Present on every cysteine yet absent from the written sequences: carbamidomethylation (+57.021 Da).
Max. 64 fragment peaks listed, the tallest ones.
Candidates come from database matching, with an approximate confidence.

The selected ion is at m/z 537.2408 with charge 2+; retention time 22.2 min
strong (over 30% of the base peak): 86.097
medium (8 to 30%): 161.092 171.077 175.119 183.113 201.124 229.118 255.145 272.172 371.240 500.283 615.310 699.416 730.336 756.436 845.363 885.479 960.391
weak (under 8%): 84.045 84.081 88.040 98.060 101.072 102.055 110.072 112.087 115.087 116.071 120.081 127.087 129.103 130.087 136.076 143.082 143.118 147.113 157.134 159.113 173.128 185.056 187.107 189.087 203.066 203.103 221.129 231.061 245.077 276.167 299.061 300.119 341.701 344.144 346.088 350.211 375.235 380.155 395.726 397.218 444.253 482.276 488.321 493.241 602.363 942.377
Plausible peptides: {"LDDDDEVPR": 0.99}
Modifications: none
Chemical formula: C43H68N12O20
Cleavages seen: 8 of 8
Precursor neutral mass: 1072.467 Da
Residues whose order the peaks leave open: none
Peaks accounted for:
* 86.097 = imm L/I
* 845.363 = y7
* 272.172 = y2
* 201.124 = a2
* 960.391 = y8
* 229.118 = b2
* 500.283 = y4
* 615.310 = y5
* 175.119 = y1
* 371.240 = y3
* 730.336 = y6
* 255.145 = y2-NH3
* 102.055 = imm E
* 231.061 = DD internal
* 88.040 = imm D
* 346.088 = DDD internal
* 344.144 = b3
* 84.045 = imm E-H2O
* 245.077 = DE internal
* 203.066 = DD-CO internal
* 942.377 = y8-H2O
* 112.087 = imm R-NH3
* 482.276 = y4-H2O

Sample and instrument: The protease here was trypsin. Mass spectrometer: Q Exactive. Fragmentation method: HCD.